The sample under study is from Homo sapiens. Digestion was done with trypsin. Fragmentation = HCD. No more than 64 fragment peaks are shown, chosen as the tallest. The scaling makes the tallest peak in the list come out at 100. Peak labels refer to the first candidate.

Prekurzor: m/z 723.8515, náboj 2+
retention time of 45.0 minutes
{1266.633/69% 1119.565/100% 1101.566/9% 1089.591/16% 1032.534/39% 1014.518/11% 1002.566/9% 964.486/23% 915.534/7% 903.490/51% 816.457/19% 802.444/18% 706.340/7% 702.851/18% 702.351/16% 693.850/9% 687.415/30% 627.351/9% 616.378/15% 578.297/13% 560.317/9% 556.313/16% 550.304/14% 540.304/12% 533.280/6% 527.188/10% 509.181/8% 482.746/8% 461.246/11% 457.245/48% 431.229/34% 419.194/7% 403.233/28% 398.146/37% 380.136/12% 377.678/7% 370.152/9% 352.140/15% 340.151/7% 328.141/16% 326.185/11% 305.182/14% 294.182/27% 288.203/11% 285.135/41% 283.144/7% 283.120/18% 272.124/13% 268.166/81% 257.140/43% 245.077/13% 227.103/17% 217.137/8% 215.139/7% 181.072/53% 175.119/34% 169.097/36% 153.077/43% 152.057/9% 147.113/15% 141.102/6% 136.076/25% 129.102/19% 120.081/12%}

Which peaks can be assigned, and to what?
F immonium = 120.081, a1 = 153.077, y1 = 175.119, b1 = 181.072, y2 = 288.203, b2 = 328.141, y5 = 616.378, y6 = 687.415, y7 = 816.457, y8 = 903.490, y9-H2O = 1014.518, y9 = 1032.534, y10 = 1119.565, y11 = 1266.633

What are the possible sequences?
[Carbamyl]-HFSESEASQILR
Chance of being right: 0.99
Other candidates: none

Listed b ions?
b1 and b2.

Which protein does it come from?
Ribosomal protein S6 kinase alpha-4 (RPS6KA4, O75676), residues 500 to 511.

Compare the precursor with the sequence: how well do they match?
Compared with the calculated m/z (723.8522), the error amounts to -1.0 ppm.

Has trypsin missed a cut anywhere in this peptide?
Zero.